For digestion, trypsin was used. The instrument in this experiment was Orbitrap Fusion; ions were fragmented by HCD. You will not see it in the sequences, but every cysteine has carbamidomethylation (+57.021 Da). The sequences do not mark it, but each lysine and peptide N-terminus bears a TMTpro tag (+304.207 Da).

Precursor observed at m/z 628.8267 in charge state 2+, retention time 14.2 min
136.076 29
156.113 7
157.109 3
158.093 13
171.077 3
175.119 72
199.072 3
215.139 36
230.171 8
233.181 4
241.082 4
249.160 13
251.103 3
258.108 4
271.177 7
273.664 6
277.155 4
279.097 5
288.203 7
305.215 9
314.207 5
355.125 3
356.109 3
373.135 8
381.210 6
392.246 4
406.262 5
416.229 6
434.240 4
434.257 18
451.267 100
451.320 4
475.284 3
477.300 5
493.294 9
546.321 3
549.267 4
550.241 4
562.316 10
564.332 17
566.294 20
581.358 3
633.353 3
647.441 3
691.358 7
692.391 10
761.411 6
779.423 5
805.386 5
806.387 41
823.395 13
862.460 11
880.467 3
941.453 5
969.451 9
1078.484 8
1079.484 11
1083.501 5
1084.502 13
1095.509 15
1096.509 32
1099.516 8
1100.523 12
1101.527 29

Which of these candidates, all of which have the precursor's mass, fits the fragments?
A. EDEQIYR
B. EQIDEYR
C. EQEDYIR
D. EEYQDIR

Choice C (EQEDYIR).

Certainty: high
Interpreted peaks: 136.076 imm. Y; 157.109 y1-H2O; 158.093 y1-NH3; 175.119 y1; 249.160 int(YI-CO); 251.103 int(DY-CO); 258.108 int(QE); 271.177 y2-NH3; 277.155 int(YI); 279.097 int(DY); 288.203 y2; 305.215 intact tag; 355.125 int(QED-H2O); 373.135 int(QED); 406.262 a1; 434.240 y3-NH3; 434.257 b1; 451.267 y3; 549.267 y4-NH3; 562.316 b2; 566.294 y4; 691.358 b3; 805.386 y6-H2O; 806.387 b4; 823.395 y6; 941.453 a5; 969.451 b5